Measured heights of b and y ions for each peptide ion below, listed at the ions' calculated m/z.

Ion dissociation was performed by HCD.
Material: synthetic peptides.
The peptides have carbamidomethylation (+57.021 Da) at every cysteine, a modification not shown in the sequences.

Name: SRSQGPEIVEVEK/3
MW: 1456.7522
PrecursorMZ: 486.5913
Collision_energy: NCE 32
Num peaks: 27
147.113 15 y1
230.119 3 b4++
244.140 5 b2
258.630 4 b5++
276.155 18 y2
302.171 3 y5++
307.156 6 b6++
331.172 4 b3
358.713 1 y6++
371.678 7 b7++
375.224 26 y3
428.220 2 b8++
459.231 21 b4
471.761 12 y8++
477.754 1 b9++
504.266 37 y4
516.253 100 b5
603.335 67 y5
613.305 2 b6
716.419 39 y6
742.348 74 b7
845.461 18 y7
855.432 14 b8
942.514 3 y8
954.500 1 b9
999.536 1 y9
1083.543 1 b10

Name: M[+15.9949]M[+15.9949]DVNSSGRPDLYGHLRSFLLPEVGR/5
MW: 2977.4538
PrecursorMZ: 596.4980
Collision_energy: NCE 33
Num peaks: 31
175.119 5 y1
232.140 5 y2
279.156 59 y5++
295.078 7 b2
331.209 27 y3
335.698 2 y6++
410.105 6 b3
460.251 26 y4
505.705 1 b9++
509.173 4 b4
557.304 100 y5
587.341 2 y10++
611.745 2 b11++
624.676 1 y16+++
643.883 3 y11++
668.287 1 b12++
670.388 3 y6
683.647 1 b18+++
712.412 1 y12++
732.670 13 b19+++
740.923 5 y13++
757.078 2 y20+++
770.365 10 b20+++
786.089 4 y21+++
808.060 1 b21+++
822.454 1 y14++
824.103 5 y22+++
878.996 1 y15++
936.510 2 y16++
1098.502 2 b19++
1155.044 2 b20++

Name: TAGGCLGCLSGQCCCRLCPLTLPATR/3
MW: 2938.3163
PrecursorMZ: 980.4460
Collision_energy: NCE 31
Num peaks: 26
173.092 8 b2
175.119 7 y1
230.114 4 b3
287.135 5 b4
444.257 12 y4
447.166 7 b5
557.341 5 y5
560.250 5 b6
649.374 2 y11++
658.388 5 y6
729.389 4 y12++
809.405 6 y13++
868.525 16 y8
889.420 14 y14++
953.449 5 y15++
981.960 44 y16++
1025.476 66 y17++
1028.556 6 y9
1082.018 37 y18++
1141.640 2 y10
1162.033 26 y19++
1190.544 100 y20++
1247.086 31 y21++
1327.102 7 y22++
1355.612 5 y23++
1384.123 10 y24++